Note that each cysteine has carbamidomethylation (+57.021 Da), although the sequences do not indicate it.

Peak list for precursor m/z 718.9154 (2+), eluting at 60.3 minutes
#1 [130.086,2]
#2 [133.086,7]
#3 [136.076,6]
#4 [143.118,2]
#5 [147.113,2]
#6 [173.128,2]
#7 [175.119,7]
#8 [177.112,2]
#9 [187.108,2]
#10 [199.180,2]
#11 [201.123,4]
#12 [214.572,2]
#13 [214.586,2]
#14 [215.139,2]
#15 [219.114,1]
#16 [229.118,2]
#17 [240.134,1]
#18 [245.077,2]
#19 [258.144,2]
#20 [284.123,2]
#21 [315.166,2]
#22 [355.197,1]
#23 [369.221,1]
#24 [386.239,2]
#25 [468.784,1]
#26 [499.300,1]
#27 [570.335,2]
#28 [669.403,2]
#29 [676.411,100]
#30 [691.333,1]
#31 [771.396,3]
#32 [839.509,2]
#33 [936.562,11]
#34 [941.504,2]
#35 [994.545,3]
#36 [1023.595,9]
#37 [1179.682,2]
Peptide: SGIGVSPGLVAGPVAR
Estimated probability: 0.99
Mods: none; Formula: C63H109N19O19; Monoisotopic mass: 1435.8147 Da; Precursor error: +1.1 ppm; Matched intensity: 22%; Cleavages seen: 9 of 15; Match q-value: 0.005; Stretches of unproven order: S1-I3, G8-L9, G12-A15
Peak identities:
#1 [130.086,2] none
#2 [133.086,7] none
#3 [136.076,6] none
#4 [143.118,2] none
#5 [147.113,2] none
#6 [173.128,2] none
#7 [175.119,7] y1
#8 [177.112,2] none
#9 [187.108,2] none
#10 [199.180,2] none
#11 [201.123,4] none
#12 [214.572,2] none
#13 [214.586,2] none
#14 [215.139,2] none
#15 [219.114,1] none
#16 [229.118,2] none
#17 [240.134,1] b3-H2O
#18 [245.077,2] none
#19 [258.144,2] b3
#20 [284.123,2] none
#21 [315.166,2] b4
#22 [355.197,1] SPGL internal
#23 [369.221,1] none
#24 [386.239,2] none
#25 [468.784,1] y10++
#26 [499.300,1] y5
#27 [570.335,2] y6
#28 [669.403,2] y7
#29 [676.411,100] none
#30 [691.333,1] none
#31 [771.396,3] none
#32 [839.509,2] y9
#33 [936.562,11] y10
#34 [941.504,2] none
#35 [994.545,3] none
#36 [1023.595,9] y11
#37 [1179.682,2] y13

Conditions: Sample details: organism: Homo sapiens (ancient); material: dental calculus; extract: demineralized, SP3 protein extraction. Protein digestion was performed with trypsin. Spectra were acquired on Q Exactive.